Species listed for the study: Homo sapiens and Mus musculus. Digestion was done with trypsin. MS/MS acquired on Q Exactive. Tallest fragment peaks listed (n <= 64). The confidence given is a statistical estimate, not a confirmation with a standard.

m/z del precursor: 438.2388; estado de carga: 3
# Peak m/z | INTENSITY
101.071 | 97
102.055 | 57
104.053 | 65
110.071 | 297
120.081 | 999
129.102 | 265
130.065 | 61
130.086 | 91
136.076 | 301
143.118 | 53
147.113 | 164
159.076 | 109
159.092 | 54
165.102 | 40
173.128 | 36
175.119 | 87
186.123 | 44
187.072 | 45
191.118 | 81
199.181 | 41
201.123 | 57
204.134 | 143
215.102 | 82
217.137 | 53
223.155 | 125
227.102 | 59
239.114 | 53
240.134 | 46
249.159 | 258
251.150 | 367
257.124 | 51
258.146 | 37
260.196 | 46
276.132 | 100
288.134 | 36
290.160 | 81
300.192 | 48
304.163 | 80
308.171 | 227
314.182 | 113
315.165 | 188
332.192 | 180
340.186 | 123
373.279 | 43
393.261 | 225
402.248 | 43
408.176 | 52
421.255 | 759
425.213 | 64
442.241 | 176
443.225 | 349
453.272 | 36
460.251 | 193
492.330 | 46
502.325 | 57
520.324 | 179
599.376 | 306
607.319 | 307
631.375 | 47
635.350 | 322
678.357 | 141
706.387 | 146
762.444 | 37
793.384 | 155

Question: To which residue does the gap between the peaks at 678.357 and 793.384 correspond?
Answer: The distance between the peaks is 115.027, which fits the residue mass of aspartate (D), 115.027.

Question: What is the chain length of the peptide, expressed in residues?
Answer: Residues: 12.

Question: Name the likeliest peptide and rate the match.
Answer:
#1 HLGIVDAFQQGK: very high

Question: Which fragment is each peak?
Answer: 101.07 (imm Q), 110.07 (imm H), 120.08 (imm F), 129.10 (y1-H2O), 130.09 (y1-NH3), 147.11 (y1), 159.08 (internal-DA-CO), 186.12 (y2-H2O), 187.07 (internal-DA), 204.13 (y2), 215.10 (internal-VD), 223.16 (a2), 251.15 (b2), 257.12 (internal-QQ), 276.13 (internal-FQ), 290.16 (b3-H2O), 304.16 (y5^2), 308.17 (b3), 314.18 (y3-H2O), 315.17 (y3-NH3), 332.19 (y3), 393.26 (a4), 421.26 (b4), 442.24 (y4-H2O), 443.23 (y4-NH3), 460.25 (y4), 492.33 (a5), 520.32 (b5), 607.32 (y5), 635.35 (b6), 678.36 (y6), 706.39 (b7), 793.38 (y7)

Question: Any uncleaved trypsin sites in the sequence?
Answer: No site was missed.